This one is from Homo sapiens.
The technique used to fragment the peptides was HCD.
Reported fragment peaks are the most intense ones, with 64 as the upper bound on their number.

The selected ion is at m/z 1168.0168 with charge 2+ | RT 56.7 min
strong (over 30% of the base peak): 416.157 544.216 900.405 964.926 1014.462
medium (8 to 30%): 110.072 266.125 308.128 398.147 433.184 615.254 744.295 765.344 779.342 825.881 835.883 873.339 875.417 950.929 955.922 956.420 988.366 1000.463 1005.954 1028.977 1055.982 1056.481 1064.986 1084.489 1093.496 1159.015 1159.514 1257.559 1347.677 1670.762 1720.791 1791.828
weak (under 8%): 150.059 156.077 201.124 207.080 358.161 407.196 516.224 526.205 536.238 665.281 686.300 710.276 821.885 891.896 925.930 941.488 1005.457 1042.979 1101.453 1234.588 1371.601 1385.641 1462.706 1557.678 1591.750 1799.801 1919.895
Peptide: YDHQAEEDLRNWIEEVTGM [99%]
PTMs: none; Calculated monoisotopic mass: 2334.0223 Da; Error: -1.4 ppm; Intensity explained: 88%; Cleavages seen: 17 of 18; Protein match: Calponin-3 (CNN3, Q15417); Protein's organism: Homo sapiens; Residues whose order the peaks leave open: Y1-D2
Labelled peaks:
110.07: immonium H
150.06: y1
201.12: VT internal
207.08: y2
266.13: HQ internal
308.13: y3
358.16: EDL internal
398.15: b3-H2O
407.20: y4
416.16: b3
516.22: a4
526.21: b4-H2O
536.24: y5
544.22: b4
615.25: b5
665.28: y6
686.30: b11++
744.30: b6
779.34: b12++
835.88: b13++
873.34: b7
891.90: b14-NH3++
900.41: b14++
955.92: b15-H2O++
956.42: b15-NH3++
964.93: b15++
988.37: b8
1005.46: b16-H2O++
1005.95: b16-NH3++
1014.46: b16++
1028.98: y17++
1055.98: b17-H2O++
1056.48: b17-NH3++
1064.99: b17++
1084.49: b18-H2O++
1093.50: b18++
1101.45: b9
1159.02: precursor-H2O++
1159.51: precursor-NH3++
1234.59: y10
1257.56: b10
1347.68: y11
1371.60: b11
1462.71: y12
1557.68: b12
1591.75: y13
1670.76: b13
1720.79: y14
1791.83: y15
1799.80: b14
1919.90: y16